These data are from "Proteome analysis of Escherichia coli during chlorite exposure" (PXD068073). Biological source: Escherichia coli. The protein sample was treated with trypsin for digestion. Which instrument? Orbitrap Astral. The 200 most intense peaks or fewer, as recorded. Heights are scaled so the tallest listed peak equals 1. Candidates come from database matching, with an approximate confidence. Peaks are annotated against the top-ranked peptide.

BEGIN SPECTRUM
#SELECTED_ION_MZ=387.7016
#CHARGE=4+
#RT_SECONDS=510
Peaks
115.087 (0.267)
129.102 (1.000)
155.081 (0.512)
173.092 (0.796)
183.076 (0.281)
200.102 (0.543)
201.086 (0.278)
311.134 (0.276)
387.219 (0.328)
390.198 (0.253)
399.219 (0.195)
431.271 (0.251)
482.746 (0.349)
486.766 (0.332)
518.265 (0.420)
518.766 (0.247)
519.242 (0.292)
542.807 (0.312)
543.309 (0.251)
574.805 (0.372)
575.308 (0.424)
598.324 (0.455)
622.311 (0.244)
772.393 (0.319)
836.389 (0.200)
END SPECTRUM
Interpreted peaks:
129.10 y1-H2O+
173.09 a2+
575.31 y9++ iso1
518.27 y8++
574.81 y9++
482.75 y7++
772.39 y6-CH4SO+
542.81 y9-CH4SO++
183.08 b2-H2O+
201.09 b2+
431.27 y3+
543.31 y9-CH4SO++ iso1
518.77 y8++ iso1
836.39 y6+
Ranked matches: {"AEAQIAKM[Oxidation]EEQRK": "almost certain, 99%"}
Modifications: oxidation on M8 | Calculated mass: 1546.7773 Da | Precursor mass error: -0.0 ppm | Backbone bonds with an ion: 6 of 12 | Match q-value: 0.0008 | Precursor neutral mass: 1546.777 Da